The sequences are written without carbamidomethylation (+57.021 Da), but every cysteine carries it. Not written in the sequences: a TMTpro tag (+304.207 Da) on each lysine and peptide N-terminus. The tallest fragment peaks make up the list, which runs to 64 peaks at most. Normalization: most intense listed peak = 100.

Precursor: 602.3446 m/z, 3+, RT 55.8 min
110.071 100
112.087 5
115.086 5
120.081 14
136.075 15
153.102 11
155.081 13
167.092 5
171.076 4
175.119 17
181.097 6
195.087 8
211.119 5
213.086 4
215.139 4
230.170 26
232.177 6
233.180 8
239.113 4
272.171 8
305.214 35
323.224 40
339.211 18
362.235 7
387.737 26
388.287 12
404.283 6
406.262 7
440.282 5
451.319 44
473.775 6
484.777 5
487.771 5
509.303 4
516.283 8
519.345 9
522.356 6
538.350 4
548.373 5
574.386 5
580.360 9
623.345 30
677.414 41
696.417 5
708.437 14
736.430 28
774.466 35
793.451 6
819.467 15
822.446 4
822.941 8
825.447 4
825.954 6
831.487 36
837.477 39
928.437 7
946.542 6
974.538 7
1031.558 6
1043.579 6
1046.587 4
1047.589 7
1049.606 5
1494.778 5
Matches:
1. GFGGITHGPPEK [almost certain]
Modified residues: only the fixed ones
Formula: C70[13C]14H131N17[15N]4O22
Calculated mass: 1804.0129 Da
Error: -0.5 ppm
Backbone bonds with an ion: 10 of 11
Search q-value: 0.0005
Protein match: Very long-chain specific acyl-CoA dehydrogenase, mitochondrial (ACADVL, P49748)
Residues the ladder does not order: none
Peak identities: 110.07: imm(H) | 451.32: y1 | 677.41: y3 | 837.48: b6 | 831.49: y5 | 774.47: y4 | 305.21: intact tag | 623.35: b4 | 736.43: b5 | 387.74: y4++ | 339.21: y3++ | 819.47: b6-H2O | 708.44: a5 | 120.08: imm(F) | 155.08: internal-GP | 580.36: y2 | 516.28: b8++ | 195.09: internal-HG | 362.24: b1 | 974.54: b7 | 946.54: a7 | 1031.56: b8 | 487.77: b7++ | 484.78: y6++ | 167.09: internal-HG-CO | 211.12: internal-TH-CO | 239.11: internal-TH | 509.30: b2 | 215.14: internal-IT

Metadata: Species sampled: Homo sapiens. Proteolysis: trypsin. Run on Orbitrap Exploris 480, fragmented with HCD.